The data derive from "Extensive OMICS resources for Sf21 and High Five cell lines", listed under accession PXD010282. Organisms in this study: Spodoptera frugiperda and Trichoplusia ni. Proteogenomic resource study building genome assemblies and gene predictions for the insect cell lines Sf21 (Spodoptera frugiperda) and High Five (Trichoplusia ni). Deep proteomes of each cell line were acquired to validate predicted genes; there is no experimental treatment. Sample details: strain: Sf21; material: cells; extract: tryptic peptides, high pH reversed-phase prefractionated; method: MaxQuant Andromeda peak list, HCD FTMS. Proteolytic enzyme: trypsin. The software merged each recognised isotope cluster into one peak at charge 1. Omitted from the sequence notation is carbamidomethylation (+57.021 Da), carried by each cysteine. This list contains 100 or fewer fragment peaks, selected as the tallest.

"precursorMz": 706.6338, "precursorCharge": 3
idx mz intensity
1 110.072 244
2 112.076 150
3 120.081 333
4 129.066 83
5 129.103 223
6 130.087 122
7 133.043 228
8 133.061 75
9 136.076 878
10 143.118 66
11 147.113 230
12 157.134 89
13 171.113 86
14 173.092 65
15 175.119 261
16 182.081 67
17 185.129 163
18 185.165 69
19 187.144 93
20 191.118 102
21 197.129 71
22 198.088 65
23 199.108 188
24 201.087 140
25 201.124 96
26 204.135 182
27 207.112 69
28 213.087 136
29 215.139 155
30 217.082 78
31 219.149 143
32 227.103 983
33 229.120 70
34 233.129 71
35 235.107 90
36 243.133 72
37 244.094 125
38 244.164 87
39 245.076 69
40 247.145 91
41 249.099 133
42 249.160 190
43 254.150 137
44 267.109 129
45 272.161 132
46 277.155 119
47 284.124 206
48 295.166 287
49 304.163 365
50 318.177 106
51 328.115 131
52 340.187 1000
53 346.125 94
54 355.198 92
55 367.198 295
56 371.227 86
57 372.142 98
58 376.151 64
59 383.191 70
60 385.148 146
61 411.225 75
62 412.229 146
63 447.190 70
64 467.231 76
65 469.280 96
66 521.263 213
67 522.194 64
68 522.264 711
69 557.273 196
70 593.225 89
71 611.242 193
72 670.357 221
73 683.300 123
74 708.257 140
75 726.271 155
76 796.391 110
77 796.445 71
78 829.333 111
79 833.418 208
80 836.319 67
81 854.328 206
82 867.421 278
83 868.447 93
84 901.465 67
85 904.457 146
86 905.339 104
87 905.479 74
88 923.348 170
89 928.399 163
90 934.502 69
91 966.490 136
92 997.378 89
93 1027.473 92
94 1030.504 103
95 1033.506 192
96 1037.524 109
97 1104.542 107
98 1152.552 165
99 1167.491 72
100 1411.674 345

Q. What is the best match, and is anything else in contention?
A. EHGDTADQCAEAYLW(+3.99)YGK (confidence 0.90)

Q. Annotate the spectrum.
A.
110.072  H immonium
129.103  y1-H2O
130.087  y1-NH3
133.043  C(cam) immonium
136.076  Y immonium
147.113  y1
204.135  y2
249.099  b2-H2O
267.109  b2
367.198  y3
467.231  internal-YLW(+3.99)
522.194  b5-H2O
557.273  y4
611.242  b6
670.357  y5
708.257  b7-H2O
726.271  b7
833.418  y6
836.319  b8-H2O
854.328  b8
904.457  y7
1033.506  y8
1104.542  y9

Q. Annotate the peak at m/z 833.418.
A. m/z 833.418 is identified as y6, representing the last 6 residues (YLWYGK), charge 1+.

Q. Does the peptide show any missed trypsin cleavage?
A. No missed cleavages.

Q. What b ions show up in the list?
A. b2, b6, b7 and b8.